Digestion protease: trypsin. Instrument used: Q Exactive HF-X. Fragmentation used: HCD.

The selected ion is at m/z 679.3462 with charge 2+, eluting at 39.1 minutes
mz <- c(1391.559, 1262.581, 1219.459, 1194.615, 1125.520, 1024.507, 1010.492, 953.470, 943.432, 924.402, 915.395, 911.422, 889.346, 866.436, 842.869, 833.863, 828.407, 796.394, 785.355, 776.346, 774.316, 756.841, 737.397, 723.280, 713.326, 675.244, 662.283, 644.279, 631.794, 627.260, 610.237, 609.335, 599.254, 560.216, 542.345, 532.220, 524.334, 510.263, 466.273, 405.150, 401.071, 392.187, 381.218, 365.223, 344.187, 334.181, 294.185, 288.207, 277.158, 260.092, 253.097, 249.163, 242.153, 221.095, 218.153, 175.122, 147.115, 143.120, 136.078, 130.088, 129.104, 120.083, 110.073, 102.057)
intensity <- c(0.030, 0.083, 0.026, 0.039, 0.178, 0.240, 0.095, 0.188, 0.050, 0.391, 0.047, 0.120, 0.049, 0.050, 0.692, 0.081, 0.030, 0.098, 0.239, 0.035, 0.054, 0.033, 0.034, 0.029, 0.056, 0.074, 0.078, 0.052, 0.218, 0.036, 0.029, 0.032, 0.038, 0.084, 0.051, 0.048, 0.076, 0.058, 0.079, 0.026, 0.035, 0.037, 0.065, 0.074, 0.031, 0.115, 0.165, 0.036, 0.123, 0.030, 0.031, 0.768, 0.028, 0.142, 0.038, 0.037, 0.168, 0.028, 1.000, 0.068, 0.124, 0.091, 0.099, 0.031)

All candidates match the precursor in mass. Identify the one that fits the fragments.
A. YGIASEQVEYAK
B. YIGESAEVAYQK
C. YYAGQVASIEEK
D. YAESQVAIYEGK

(A)

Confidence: confident
Fragment annotation: 136.078 Imm-Y, 1024.507 y9, 953.470 y8, 147.115 y1, 221.095 b2, 129.104 y1-H2O, 334.181 b3, 130.088 y1-NH3, 381.218 y3, 510.263 y4, 866.436 y7, 1194.615 y11, 218.153 y2, 392.187 int(VEY), 737.397 y6, 609.335 y5, 102.057 Imm-E, 242.153 int(GIA)